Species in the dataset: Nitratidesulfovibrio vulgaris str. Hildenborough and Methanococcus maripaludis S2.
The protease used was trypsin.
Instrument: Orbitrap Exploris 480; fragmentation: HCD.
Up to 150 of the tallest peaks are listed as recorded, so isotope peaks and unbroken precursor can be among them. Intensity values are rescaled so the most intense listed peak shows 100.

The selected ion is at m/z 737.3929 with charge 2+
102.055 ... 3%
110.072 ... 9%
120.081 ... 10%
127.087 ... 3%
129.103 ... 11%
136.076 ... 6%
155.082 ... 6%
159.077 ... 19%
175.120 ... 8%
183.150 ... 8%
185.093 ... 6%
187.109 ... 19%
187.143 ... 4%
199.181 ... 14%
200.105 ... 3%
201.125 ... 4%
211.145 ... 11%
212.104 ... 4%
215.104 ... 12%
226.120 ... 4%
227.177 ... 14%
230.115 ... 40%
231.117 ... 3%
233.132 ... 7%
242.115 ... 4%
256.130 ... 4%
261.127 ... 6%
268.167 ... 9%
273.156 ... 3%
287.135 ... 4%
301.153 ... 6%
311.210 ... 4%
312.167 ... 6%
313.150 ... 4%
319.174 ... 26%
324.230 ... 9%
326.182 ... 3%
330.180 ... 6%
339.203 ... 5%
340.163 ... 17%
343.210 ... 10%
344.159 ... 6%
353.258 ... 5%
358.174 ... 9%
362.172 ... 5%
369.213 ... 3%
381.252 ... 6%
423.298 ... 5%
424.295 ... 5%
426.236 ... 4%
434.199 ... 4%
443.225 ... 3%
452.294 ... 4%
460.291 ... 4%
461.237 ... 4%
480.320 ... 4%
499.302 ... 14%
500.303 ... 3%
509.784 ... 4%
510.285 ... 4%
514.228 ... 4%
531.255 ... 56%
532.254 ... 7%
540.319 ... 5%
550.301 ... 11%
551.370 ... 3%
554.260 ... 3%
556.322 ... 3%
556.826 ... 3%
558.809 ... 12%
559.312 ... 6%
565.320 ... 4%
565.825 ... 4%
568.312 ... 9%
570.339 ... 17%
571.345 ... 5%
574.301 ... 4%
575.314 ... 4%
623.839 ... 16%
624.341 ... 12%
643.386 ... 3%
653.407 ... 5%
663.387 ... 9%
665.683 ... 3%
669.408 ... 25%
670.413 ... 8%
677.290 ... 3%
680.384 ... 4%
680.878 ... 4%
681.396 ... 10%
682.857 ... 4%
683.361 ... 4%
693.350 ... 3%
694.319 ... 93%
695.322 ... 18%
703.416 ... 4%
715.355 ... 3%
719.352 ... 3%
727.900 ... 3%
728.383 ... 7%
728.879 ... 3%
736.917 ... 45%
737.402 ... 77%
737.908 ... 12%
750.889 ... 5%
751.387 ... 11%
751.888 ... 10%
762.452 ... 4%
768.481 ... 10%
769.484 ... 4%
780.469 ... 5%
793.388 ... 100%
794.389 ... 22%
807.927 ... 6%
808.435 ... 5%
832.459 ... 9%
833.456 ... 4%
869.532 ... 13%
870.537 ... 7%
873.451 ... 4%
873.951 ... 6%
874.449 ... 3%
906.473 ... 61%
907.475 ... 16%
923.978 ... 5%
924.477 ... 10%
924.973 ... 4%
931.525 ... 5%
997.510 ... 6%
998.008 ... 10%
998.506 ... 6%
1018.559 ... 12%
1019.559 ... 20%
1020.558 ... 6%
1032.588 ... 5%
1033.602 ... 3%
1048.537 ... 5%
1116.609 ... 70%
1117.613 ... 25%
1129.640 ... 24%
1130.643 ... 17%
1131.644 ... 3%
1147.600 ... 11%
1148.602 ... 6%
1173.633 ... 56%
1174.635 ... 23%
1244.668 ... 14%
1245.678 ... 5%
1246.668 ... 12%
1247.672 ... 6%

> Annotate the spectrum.
y7 793.388, y6 694.319, y10 1116.609, y8 906.473, y11 1173.633, y5 531.255, b3 230.115, y3 319.174, y10 isotope 1117.613, y11 isotope 1174.635, y7 isotope 794.389, y9 1019.559, b2 159.077, y6 isotope 695.322, b5-H2O 340.163, y8 isotope 907.475, internal LL 227.177, y12 1244.668, internal LL-CO 199.181, y10++ 558.809, internal PL 211.145, b7-H2O 550.301, b8 681.396, b8-H2O 663.387, internal PLL 324.230, b7 568.312, internal GPL 268.167, b5 358.174, internal PL-CO 183.150, y1 175.120, precursor-H2O++ 728.383, y5 isotope 532.254, b4 301.153, Y immonium 136.076, internal YP 261.127, internal GPLL 381.252, y9 isotope 1020.558, a5 330.180, internal GP 155.082, y10++ isotope 559.312, b9 780.469, y12 isotope 1245.678, internal AGPL 339.203, a7 540.319, internal PLLV 423.298, y5-NH3 514.228, internal AGP 226.120, b3-H2O 212.104, b9-H2O 762.452, y4 434.199, precursor-H2O++ isotope 728.879, internal GP-CO 127.087, a4 273.156, y6-NH3 677.290, internal GAA 200.105, b3 isotope 231.117

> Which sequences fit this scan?
TGAAGPLLVYPDSGR
Match confidence: very strong, 99%
Other candidates: none close

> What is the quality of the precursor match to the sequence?
That is an error of +6.0 ppm, since the calculated m/z is 737.3884.

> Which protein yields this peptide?
Glycosyl transferase, group 2 family protein (DVU_2354, Q729J6, Nitratidesulfovibrio vulgaris), residues 118 to 132.

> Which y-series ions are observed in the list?
y1, y3, y4, y5, y6, y7, y8, y9, y10, y11 and y12.

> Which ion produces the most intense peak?
The ion observed at m/z 793.388 is y7. It represents the last 7 residues (VYPDSGR), charge 1+.